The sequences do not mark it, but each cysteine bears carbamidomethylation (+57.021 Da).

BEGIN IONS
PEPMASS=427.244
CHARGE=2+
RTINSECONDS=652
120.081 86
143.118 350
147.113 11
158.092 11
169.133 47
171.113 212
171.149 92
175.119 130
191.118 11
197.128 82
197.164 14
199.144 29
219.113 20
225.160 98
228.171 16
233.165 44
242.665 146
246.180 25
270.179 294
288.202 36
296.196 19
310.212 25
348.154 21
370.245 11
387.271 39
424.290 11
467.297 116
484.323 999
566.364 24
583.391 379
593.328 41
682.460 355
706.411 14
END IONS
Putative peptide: FLAFEVK, strong, 90%
PTMs: none | Chemical formula: C43H64N8O10 | Explained intensity: 6% | Bond coverage: 4 of 6 | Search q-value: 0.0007 | Neutral mass: 852.473 Da
Peak labels:
120.081  immonium F
147.113  y1
228.171  y2-H2O
233.165  a2
246.180  y2
593.328  y5
706.411  y6
Likely interfering peptide: GLVVPVIR, charge 2, m/z 426.79; its peaks: b2 171.113, y1 175.119, b3 270.179, y2 288.202, y3 387.271, y4 484.323, y5 583.391, y6 682.460

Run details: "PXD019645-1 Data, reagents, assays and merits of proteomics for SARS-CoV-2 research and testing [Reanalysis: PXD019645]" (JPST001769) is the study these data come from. Protease: trypsin. Recorded on Orbitrap Fusion Lumos.